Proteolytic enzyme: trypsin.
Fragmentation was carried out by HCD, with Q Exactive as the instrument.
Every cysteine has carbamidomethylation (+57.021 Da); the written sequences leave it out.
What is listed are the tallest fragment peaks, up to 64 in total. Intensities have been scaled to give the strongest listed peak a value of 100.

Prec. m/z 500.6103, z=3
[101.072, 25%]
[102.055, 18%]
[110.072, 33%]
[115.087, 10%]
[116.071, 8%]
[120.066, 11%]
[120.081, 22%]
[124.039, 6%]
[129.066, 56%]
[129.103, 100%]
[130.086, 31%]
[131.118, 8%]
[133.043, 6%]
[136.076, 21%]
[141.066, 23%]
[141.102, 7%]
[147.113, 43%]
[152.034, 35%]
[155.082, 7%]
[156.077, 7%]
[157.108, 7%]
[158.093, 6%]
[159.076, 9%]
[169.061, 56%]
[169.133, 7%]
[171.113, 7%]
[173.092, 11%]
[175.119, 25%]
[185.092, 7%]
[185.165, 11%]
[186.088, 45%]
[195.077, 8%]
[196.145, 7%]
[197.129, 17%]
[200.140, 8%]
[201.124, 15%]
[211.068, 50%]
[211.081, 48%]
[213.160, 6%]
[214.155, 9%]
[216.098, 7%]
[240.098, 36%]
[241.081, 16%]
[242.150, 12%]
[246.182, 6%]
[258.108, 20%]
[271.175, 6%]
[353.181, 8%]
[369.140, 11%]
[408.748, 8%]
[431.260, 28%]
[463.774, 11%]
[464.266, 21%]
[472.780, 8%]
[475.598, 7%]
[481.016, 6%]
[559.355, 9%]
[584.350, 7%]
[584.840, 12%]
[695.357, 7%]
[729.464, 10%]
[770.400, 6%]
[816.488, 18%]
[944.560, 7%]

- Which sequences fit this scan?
  GQEQIQSGLKGQVK [99%]

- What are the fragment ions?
  Q immonium 101.072
E immonium 102.055
y1-H2O 129.103
y1-NH3 130.086
y1 147.113
a2 158.093
b2-NH3 169.061
b2 186.088
y2 246.182
y8++ 408.748
y4 431.260
y9-H2O++ 463.774
y9-NH3++ 464.266
y9++ 472.780
y5 559.355
y11-H2O++ 584.350
y11-NH3++ 584.840
y7 729.464
y8 816.488
y9 944.560